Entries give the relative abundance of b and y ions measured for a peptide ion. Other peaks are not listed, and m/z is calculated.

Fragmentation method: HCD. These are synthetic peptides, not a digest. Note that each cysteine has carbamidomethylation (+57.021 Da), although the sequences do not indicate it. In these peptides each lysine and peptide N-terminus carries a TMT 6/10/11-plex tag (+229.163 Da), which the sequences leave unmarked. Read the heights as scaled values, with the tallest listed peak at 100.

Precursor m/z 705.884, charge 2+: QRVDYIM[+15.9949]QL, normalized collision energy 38
mz=132.1019; rel_int=4; id=y_1
mz=260.1605; rel_int=6; id=y_2
mz=358.2288; rel_int=4; id=b_1
mz=364.7163; rel_int=100; id=b_4^2+
mz=407.1959; rel_int=4; id=y_3
mz=446.2479; rel_int=34; id=b_5^2+
mz=502.7899; rel_int=31; id=b_6^2+
mz=514.3299; rel_int=4; id=b_2
mz=576.3077; rel_int=14; id=b_7^2+
mz=613.3983; rel_int=2; id=b_3
mz=640.3370; rel_int=4; id=b_8^2+
mz=728.4252; rel_int=25; id=b_4
mz=891.4886; rel_int=15; id=b_5
mz=1004.5726; rel_int=11; id=b_6
mz=1151.6080; rel_int=3; id=b_7

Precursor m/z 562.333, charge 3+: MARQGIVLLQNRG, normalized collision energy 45
mz=232.1404; rel_int=17; id=y_2
mz=294.6781; rel_int=36; id=b_3^2+
mz=361.2107; rel_int=33; id=b_1
mz=387.2181; rel_int=25; id=b_5^2+
mz=432.2478; rel_int=36; id=b_2
mz=443.7602; rel_int=32; id=b_6^2+
mz=474.2419; rel_int=33; id=y_4
mz=493.2943; rel_int=100; id=b_7^2+
mz=549.8364; rel_int=90; id=b_8^2+
mz=587.3260; rel_int=57; id=y_5
mz=588.3489; rel_int=38; id=b_3
mz=700.4100; rel_int=76; id=y_6
mz=773.4290; rel_int=11; id=b_5
mz=799.4785; rel_int=56; id=y_7
mz=886.5130; rel_int=14; id=b_6
mz=912.5625; rel_int=18; id=y_8
mz=969.5840; rel_int=44; id=y_9
mz=985.5814; rel_int=15; id=b_7
mz=1097.6426; rel_int=15; id=y_10
mz=1098.6655; rel_int=13; id=b_8

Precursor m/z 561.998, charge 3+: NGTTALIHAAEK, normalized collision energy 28
mz=344.2131; rel_int=1; id=b_1
mz=376.2757; rel_int=16; id=y_1
mz=392.7294; rel_int=100; id=y_5^2+
mz=449.2714; rel_int=10; id=y_6^2+
mz=505.3183; rel_int=34; id=y_2
mz=505.8134; rel_int=5; id=y_7^2+
mz=519.3007; rel_int=84; id=b_8^2+
mz=541.3320; rel_int=3; id=y_8^2+
mz=554.8193; rel_int=60; id=b_9^2+
mz=576.3555; rel_int=68; id=y_3
mz=590.3378; rel_int=20; id=b_10^2+
mz=603.3300; rel_int=3; id=b_4
mz=647.3926; rel_int=59; id=y_4
mz=654.8591; rel_int=8; id=b_11^2+
mz=674.3671; rel_int=17; id=b_5
mz=784.4515; rel_int=17; id=y_5
mz=787.4511; rel_int=30; id=b_6
mz=897.5355; rel_int=2; id=y_6
mz=900.5352; rel_int=39; id=b_7

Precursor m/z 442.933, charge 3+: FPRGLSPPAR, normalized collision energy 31
mz=175.1190; rel_int=81; id=y_1
mz=220.6344; rel_int=24; id=y_4^2+
mz=246.1561; rel_int=1; id=y_2
mz=264.1505; rel_int=6; id=y_5^2+
mz=315.6999; rel_int=37; id=b_3^2+
mz=343.2088; rel_int=21; id=y_3
mz=344.2106; rel_int=10; id=b_4^2+
mz=377.2386; rel_int=30; id=b_1
mz=400.7527; rel_int=8; id=b_5^2+
mz=427.2538; rel_int=4; id=y_8^2+
mz=440.2616; rel_int=61; id=y_4
mz=444.2687; rel_int=100; id=b_6^2+
mz=474.2914; rel_int=1; id=b_2
mz=475.7802; rel_int=20; id=y_9^2+
mz=492.7950; rel_int=11; id=b_7^2+
mz=527.2936; rel_int=40; id=y_5
mz=541.3214; rel_int=32; id=b_8^2+
mz=576.8400; rel_int=71; id=b_9^2+
mz=640.3777; rel_int=7; id=y_6
mz=697.3992; rel_int=33; id=y_7
mz=853.5002; rel_int=1; id=y_8
mz=887.5300; rel_int=2; id=b_6

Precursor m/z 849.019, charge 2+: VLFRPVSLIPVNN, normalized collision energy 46
mz=133.0608; rel_int=25; id=y_1
mz=247.1037; rel_int=39; id=y_2
mz=329.2386; rel_int=96; id=b_1
mz=346.1721; rel_int=5; id=y_3
mz=442.3227; rel_int=100; id=b_2
mz=443.2249; rel_int=15; id=y_4
mz=471.3103; rel_int=8; id=b_6^2+
mz=514.8264; rel_int=67; id=b_7^2+
mz=571.3684; rel_int=49; id=b_8^2+
mz=589.3911; rel_int=52; id=b_3
mz=627.9104; rel_int=10; id=b_9^2+
mz=676.4368; rel_int=5; id=b_10^2+
mz=745.4922; rel_int=26; id=b_4
mz=842.5450; rel_int=2; id=b_5
mz=941.6134; rel_int=4; id=b_6
mz=1028.6454; rel_int=24; id=b_7
mz=1141.7295; rel_int=22; id=b_8
mz=1254.8136; rel_int=5; id=b_9

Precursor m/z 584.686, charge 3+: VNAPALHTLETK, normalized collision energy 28
mz=329.2386; rel_int=8; id=b_1
mz=376.2757; rel_int=26; id=y_1
mz=443.2816; rel_int=7; id=b_2
mz=466.7794; rel_int=93; id=b_7^2+
mz=477.3234; rel_int=68; id=y_2
mz=479.2820; rel_int=40; id=y_6^2+
mz=514.3187; rel_int=24; id=b_3
mz=517.3032; rel_int=92; id=b_8^2+
mz=535.8240; rel_int=5; id=y_7^2+
mz=571.3425; rel_int=1; id=y_8^2+
mz=573.8453; rel_int=19; id=b_9^2+
mz=606.3660; rel_int=91; id=y_3
mz=611.3714; rel_int=4; id=b_4
mz=619.8690; rel_int=3; id=y_9^2+
mz=638.3666; rel_int=29; id=b_10^2+
mz=682.4086; rel_int=52; id=b_5
mz=688.8904; rel_int=4; id=b_11^2+
mz=712.4089; rel_int=3; id=y_11^2+
mz=719.4501; rel_int=84; id=y_4
mz=795.4926; rel_int=100; id=b_6
mz=820.4977; rel_int=82; id=y_5
mz=932.5515; rel_int=4; id=b_7
mz=957.5566; rel_int=9; id=y_6

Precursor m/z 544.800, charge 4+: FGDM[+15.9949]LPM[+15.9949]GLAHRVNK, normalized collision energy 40
mz=373.2477; rel_int=2; id=y_4^2+
mz=376.2757; rel_int=5; id=y_1
mz=377.2386; rel_int=6; id=b_1
mz=434.2601; rel_int=8; id=b_2
mz=441.7772; rel_int=6; id=y_5^2+
mz=456.5975; rel_int=5; id=y_10^3+
mz=477.2957; rel_int=14; id=y_6^2+
mz=490.3187; rel_int=6; id=y_2
mz=533.8378; rel_int=5; id=y_7^2+
mz=549.2870; rel_int=100; id=b_3
mz=562.3485; rel_int=41; id=y_8^2+
mz=589.3871; rel_int=7; id=y_3
mz=635.8662; rel_int=10; id=y_9^2+
mz=684.3926; rel_int=11; id=y_10^2+
mz=696.3224; rel_int=39; id=b_4
mz=809.4065; rel_int=8; id=b_5
mz=1123.6897; rel_int=2; id=y_8

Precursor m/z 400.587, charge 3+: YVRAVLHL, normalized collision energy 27
mz=132.1019; rel_int=9; id=y_1
mz=269.1608; rel_int=5; id=y_2
mz=324.7052; rel_int=3; id=b_3^2+
mz=360.2237; rel_int=1; id=b_4^2+
mz=393.2336; rel_int=2; id=b_1
mz=409.7579; rel_int=15; id=b_5^2+
mz=466.3000; rel_int=100; id=b_6^2+
mz=492.3019; rel_int=1; id=b_2
mz=534.8294; rel_int=49; id=b_7^2+
mz=552.3504; rel_int=1; id=y_5
mz=818.5086; rel_int=1; id=b_5
mz=931.5927; rel_int=2; id=b_6

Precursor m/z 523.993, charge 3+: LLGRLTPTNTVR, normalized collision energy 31
mz=175.1190; rel_int=100; id=y_1
mz=274.1874; rel_int=5; id=y_2
mz=335.2341; rel_int=62; id=b_4^2+
mz=343.2543; rel_int=13; id=b_1
mz=344.1928; rel_int=32; id=y_6^2+
mz=375.2350; rel_int=3; id=y_3
mz=391.7761; rel_int=5; id=b_5^2+
mz=394.7167; rel_int=6; id=y_7^2+
mz=442.3000; rel_int=18; id=b_6^2+
mz=456.3383; rel_int=11; id=b_2
mz=489.2780; rel_int=7; id=y_4
mz=513.3598; rel_int=6; id=b_3
mz=541.3502; rel_int=11; id=b_8^2+
mz=557.8200; rel_int=4; id=y_10^2+
mz=590.3256; rel_int=10; id=y_5
mz=598.3716; rel_int=32; id=b_9^2+
mz=614.3621; rel_int=14; id=y_11^2+
mz=648.8955; rel_int=73; id=b_10^2+
mz=687.3784; rel_int=65; id=y_6
mz=698.4297; rel_int=49; id=b_11^2+
mz=788.4261; rel_int=13; id=y_7
mz=901.5101; rel_int=19; id=y_8
mz=1296.7837; rel_int=2; id=b_10